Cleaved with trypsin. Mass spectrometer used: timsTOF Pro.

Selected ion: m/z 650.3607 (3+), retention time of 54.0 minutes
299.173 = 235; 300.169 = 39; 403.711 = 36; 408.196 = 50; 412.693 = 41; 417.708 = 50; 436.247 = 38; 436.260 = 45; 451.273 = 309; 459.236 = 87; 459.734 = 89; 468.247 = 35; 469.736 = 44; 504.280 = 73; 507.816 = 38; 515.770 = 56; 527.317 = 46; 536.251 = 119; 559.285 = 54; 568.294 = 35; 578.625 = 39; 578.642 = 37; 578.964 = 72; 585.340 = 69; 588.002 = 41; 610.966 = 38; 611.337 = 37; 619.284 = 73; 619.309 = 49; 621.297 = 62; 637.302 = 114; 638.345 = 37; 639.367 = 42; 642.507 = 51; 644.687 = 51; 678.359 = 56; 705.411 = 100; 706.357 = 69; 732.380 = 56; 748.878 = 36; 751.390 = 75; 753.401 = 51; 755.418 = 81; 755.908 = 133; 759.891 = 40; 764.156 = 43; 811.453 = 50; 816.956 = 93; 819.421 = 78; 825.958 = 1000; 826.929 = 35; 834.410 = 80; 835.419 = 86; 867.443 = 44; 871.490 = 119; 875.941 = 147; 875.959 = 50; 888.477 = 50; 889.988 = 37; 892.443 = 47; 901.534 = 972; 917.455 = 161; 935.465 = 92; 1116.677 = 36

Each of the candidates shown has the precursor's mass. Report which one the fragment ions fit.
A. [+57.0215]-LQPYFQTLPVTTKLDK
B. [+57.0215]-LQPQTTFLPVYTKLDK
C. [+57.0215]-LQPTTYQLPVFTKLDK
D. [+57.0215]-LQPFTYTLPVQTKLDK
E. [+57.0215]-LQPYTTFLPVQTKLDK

A. b and y ions that find a matching peak: 11 for A, 3 for B, 3 for C, 3 for D and 4 for E.

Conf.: 85%
Peaks accounted for:
ion	m/z
y14++	825.96
y8	901.53
y8++	451.27
b2	299.17
b7-H2O	917.46
int QPYF	536.25
int PYFQT	637.30
y6	705.41
y14-H2O++	816.96
b7	935.47
b6	834.41
b5	706.36
a5	678.36
b4	559.29
p-NH3+++	644.69
int PVTTK	527.32
y9++	507.82
y15++	889.99